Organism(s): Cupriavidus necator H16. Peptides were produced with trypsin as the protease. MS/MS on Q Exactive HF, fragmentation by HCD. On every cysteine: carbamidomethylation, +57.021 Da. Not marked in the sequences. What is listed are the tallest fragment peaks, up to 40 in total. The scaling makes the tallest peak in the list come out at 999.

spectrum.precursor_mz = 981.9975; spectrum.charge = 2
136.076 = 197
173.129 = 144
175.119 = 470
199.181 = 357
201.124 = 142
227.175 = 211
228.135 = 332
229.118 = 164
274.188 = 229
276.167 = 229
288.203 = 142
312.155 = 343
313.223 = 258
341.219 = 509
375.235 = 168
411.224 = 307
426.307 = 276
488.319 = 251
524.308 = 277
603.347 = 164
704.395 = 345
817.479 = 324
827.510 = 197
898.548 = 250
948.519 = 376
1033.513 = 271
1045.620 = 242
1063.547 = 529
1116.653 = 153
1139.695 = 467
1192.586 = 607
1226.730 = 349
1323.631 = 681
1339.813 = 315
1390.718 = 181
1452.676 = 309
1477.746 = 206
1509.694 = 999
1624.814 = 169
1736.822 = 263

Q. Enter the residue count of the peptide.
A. It contains 18 residues.

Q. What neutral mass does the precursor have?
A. 1961.980 Da, where the mass equals 2 times (m/z − 1.00728).

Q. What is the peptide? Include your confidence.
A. LLGGLGEMEDMLTDLVTR
Probability correct: 99%

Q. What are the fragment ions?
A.
173.129: internal-VT-CO
175.119: y1
199.181: a2
201.124: internal-VT
227.175: b2
228.135: internal-LGG
229.118: internal-DL
276.167: y2
313.223: a4
341.219: b4
375.235: y3
488.319: y4
603.347: y5
704.395: y6
817.479: y7
948.519: y8
1063.547: y9
1192.586: y10
1323.631: y11
1452.676: y12
1509.694: y13
1736.822: y16

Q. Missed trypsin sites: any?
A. None were missed.

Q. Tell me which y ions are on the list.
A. y1, y2, y3, y4, y5, y6, y7, y8, y9, y10, y11, y12, y13 and y16.

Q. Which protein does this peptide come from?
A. HAMP domain-containing protein (tar2, Q0JZC0), residues 98 to 115.